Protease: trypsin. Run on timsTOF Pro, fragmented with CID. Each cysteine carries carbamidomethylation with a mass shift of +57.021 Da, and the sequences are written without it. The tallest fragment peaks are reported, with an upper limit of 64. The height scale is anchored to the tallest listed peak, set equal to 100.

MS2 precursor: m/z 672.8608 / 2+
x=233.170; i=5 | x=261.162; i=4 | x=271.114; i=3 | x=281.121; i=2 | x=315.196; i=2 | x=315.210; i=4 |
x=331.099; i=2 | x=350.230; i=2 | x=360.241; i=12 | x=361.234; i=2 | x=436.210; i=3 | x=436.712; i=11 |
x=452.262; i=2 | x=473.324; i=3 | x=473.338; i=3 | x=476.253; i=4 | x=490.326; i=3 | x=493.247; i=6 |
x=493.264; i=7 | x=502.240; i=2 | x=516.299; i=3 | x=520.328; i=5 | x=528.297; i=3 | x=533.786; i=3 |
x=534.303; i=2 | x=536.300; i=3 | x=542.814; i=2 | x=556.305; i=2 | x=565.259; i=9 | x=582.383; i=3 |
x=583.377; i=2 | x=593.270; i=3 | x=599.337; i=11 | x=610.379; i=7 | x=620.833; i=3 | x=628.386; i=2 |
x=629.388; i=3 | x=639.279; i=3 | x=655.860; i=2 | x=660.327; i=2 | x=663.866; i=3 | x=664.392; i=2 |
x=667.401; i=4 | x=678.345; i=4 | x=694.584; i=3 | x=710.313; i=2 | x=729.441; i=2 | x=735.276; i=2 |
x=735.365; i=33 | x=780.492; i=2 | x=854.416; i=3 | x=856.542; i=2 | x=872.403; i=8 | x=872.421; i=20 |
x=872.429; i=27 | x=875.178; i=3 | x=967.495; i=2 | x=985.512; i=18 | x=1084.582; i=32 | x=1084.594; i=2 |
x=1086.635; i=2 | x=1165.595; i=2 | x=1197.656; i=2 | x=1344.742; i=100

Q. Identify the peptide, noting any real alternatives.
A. FIVIHGIESDSK (very high)

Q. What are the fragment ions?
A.
* 233.170 = a2
* 261.162 = b2
* 436.210 = y4
* 436.712 = y8 2+
* 473.324 = b4
* 493.247 = y9 2+
* 533.786 = y10-H2O 2+
* 556.305 = b10 2+
* 565.259 = y5
* 582.383 = a5
* 599.337 = y11 2+
* 610.379 = b5
* 660.327 = y6-H2O
* 663.866 = precursor-H2O 2+
* 667.401 = b6
* 678.345 = y6
* 735.365 = y7
* 780.492 = b7
* 854.416 = y8-H2O
* 872.403 = y8
* 967.495 = y9-H2O
* 985.512 = y9
* 1084.582 = y10
* 1197.656 = y11
* 1344.742 = precursor

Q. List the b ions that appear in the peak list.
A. b2, b4, b5, b6, b7 and b10.

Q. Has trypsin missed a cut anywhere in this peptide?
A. No site was missed.

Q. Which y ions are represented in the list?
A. y4, y5, y6, y7, y8, y9, y10 and y11.